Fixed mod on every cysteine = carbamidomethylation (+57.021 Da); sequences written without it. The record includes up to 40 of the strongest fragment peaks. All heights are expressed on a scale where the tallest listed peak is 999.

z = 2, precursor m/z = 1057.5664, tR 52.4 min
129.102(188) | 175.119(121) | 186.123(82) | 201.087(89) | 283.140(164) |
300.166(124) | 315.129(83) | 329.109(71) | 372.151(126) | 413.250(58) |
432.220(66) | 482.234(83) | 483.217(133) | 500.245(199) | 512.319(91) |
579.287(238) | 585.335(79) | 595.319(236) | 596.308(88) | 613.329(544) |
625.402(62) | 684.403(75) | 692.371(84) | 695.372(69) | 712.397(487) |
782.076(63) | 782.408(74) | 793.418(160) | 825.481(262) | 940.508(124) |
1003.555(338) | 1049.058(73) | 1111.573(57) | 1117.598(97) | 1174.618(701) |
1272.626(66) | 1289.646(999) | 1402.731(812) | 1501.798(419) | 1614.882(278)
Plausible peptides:
  AENGKLVIN(+0.98)GNPITIFQER, very high
Formula: C93H152N26O30
Theoretical neutral mass: 2113.1168 Da
Precursor mass error: +0.7 ppm
Intensity explained: 91%
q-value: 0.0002
Taxon: Homo sapiens
Observed mass: 2113.118 Da
Residues whose order the peaks leave open: A1-E2, P12-I13, Q17-E18
Peak assignments:
m/z 1289.646: y11
m/z 1402.731: y12
m/z 1174.618: y10
m/z 613.329: b6
m/z 712.397: b7
m/z 1501.798: y13
m/z 1003.555: y8
m/z 1614.882: y14
m/z 825.481: b8
m/z 579.287: y4
m/z 595.319: b6-H2O
m/z 500.245: b5
m/z 793.418: y6
m/z 483.217: b5-NH3
m/z 372.151: b4
m/z 940.508: b9
m/z 300.166: internal-NGK
m/z 175.119: y1
m/z 1117.598: y9
m/z 201.087: b2
m/z 596.308: b6-NH3
m/z 692.371: y5
m/z 482.234: b5-H2O
m/z 315.129: b3
m/z 186.123: internal-GK
m/z 585.335: a6
m/z 684.403: a7
m/z 1049.058: parent-NH3^2
m/z 695.372: b7-NH3
m/z 432.220: y3
m/z 1272.626: y11-NH3
m/z 413.250: internal-NGKL
m/z 1111.573: b11

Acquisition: The material is from Homo sapiens. Sample details: material: right atrium biopsy; clinical group: mitral valve regurgitation; fraction: 11. Proteins were digested with trypsin. Which instrument and fragmentation? Q Exactive and HCD.